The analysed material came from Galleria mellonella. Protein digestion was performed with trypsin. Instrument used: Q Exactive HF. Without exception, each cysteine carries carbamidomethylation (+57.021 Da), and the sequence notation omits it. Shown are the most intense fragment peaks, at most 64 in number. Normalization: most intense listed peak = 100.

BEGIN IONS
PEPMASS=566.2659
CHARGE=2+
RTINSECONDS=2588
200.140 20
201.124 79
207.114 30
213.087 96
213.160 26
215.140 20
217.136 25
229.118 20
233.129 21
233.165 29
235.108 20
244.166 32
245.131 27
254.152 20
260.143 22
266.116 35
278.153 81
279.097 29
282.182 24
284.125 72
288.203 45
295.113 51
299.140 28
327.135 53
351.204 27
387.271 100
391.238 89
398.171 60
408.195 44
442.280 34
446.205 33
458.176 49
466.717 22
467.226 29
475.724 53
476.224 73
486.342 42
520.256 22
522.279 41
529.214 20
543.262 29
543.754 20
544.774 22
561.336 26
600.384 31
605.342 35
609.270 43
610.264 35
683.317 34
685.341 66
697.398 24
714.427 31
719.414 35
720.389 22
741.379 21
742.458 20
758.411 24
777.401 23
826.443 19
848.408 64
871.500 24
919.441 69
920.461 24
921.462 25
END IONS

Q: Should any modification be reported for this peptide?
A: No reportable modification.

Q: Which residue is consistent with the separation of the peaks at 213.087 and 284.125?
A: Gap: 71.038 | Match: alanine (A) | Residue mass: 71.037

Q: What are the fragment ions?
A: 278.153 = y2, 391.238 = y3, 522.279 = y4, 685.341 = y5, 848.408 = y6, 919.441 = y7, 213.087 = b2, 284.125 = b3, 260.143 = y2-18, 266.116 = b3-18, 398.171 = internal AYY, 408.195 = internal YMI, 458.176 = internal YYM, 529.214 = internal AYYM

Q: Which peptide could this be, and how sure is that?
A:
1) DPAYYMIMK | almost certain

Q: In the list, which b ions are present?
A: b2 and b3.

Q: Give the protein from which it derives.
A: Acidic juvenile hormone-suppressible protein 1 (LOC113516266, A0ABM3N002), residues 423 to 431; number of other genes with the same peptide: 1.